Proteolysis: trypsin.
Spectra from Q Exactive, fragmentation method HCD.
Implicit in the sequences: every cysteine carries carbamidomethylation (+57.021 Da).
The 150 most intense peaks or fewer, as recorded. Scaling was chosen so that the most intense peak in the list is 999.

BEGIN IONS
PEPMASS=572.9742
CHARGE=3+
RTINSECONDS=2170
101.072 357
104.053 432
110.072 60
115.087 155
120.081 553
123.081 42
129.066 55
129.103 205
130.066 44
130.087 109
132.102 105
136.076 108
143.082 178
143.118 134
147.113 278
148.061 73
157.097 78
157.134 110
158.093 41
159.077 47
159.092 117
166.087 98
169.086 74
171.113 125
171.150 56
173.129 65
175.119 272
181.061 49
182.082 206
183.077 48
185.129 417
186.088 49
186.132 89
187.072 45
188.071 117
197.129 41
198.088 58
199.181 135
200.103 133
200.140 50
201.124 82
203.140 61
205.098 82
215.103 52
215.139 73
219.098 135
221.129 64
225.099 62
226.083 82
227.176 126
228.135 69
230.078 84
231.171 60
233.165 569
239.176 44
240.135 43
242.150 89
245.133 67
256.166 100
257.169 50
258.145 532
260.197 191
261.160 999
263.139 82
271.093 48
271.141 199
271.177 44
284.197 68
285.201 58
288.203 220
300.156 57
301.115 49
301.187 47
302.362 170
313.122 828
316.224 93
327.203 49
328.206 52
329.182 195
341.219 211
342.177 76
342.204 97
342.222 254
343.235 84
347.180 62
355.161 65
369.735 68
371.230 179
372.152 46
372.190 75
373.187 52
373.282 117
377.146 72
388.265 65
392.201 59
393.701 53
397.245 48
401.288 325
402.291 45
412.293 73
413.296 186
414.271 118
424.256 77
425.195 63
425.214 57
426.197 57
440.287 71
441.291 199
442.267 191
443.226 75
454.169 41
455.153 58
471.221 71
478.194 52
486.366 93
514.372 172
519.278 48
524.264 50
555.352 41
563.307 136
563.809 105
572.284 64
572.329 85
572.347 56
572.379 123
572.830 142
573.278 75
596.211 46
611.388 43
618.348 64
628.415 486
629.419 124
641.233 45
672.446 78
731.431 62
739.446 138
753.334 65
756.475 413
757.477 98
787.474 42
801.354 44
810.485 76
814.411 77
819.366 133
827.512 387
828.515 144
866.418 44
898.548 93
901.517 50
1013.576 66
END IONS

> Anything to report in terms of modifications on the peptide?
No modifications to list.

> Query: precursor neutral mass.
It comes to 1715.901 Da, via (m/z − 1.00728) × 3.

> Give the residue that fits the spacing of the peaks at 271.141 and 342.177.
Measured gap 71.036 versus residue mass 71.037: a match to alanine (A).

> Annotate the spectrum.
y1 +R at 175.119; y2 +L at 288.203; y3 +I at 401.288; y4 +L at 514.372; y5 +N at 628.415; y6 +Q at 756.475; y7 +A at 827.512; y8 +A at 898.548; y9 +D at 1013.576; b2 +AA at 143.082; b3 +Q at 271.141; b4 +A at 342.177; b5 +T at 443.226; b8 +FND at 819.366; y1-17 at 158.093; y2-17 at 271.177; y5-17 at 611.388; y6-17 at 739.446; y7-17 at 810.485; b5-18 at 425.214; b8-18 at 801.354; a2 at 115.087; internal NDA at 301.115; internal NLI at 341.219; internal NDAA at 372.152; internal AQAT at 372.190; internal FND at 377.146; internal TFND at 478.194; immonium Q at 101.072; immonium F at 120.081; y3 13C at 402.291; y5 13C at 629.419; y6 13C at 757.477; y7 13C at 828.515

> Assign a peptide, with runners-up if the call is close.
AAQATFNDAAQNLILR, 0.99